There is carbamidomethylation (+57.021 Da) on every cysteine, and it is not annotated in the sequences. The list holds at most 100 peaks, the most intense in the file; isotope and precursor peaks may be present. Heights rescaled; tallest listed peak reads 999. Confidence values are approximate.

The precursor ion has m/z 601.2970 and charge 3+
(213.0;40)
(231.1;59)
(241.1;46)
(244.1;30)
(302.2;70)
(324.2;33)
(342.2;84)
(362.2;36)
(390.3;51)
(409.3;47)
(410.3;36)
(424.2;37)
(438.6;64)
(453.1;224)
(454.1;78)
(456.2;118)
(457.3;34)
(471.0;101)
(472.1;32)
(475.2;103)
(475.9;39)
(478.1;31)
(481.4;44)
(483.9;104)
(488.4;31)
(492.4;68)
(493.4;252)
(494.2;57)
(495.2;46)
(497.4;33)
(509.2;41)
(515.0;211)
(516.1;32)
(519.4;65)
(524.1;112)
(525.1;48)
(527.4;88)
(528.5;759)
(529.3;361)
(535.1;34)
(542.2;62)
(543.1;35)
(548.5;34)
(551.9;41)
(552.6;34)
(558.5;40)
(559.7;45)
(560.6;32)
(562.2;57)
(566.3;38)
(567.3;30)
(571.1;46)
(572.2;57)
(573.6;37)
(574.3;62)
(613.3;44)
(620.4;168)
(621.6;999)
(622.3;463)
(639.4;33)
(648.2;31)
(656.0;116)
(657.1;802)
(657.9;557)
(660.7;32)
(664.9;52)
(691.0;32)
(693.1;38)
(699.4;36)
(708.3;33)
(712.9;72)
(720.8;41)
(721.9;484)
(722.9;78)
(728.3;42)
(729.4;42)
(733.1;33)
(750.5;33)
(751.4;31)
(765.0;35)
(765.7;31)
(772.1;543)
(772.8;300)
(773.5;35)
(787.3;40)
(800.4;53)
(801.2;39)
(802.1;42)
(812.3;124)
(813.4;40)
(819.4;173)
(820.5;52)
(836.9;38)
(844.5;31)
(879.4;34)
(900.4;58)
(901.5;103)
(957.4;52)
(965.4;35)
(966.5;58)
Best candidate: EETEAWAR[+10.0083]PHESLAR[+10.0083] (confident, 99%)
Calculated monoisotopic mass: 1800.8658 Da | Error: +1.9 ppm | Explained intensity: 42% | Cleavages seen: 8 of 14 | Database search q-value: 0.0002 | Taxon: Homo sapiens | Precursor neutral mass: 1800.869 Da
What each peak is: {"342.2": "b3-H2O", "456.2": "y4", "457.3": "y4 M+1", "471.0": "b4-H2O", "472.1": "b4-H2O M+1", "493.4": "y8++", "528.5": "y9++", "621.6": "y10++", "657.1": "y11++", "721.9": "y12++", "772.1": "y13++", "819.4": "y7", "820.5": "y7 M+1"}

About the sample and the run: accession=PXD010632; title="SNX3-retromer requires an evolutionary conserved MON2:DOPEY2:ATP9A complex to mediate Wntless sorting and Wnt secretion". This sample is of Homo sapiens origin. Sample conditions: strain: RPE-1; material: cell lysate; extract: GFP nanotrap immunoprecipitation; silac channels: GFP (light), GFP-SNX3 (medium), GFP-SNX12 (heavy). Proteins were cut into peptides with trypsin. Acquisition: CID on LTQ Orbitrap Velos. Fragment tolerance: 0.5 m/z.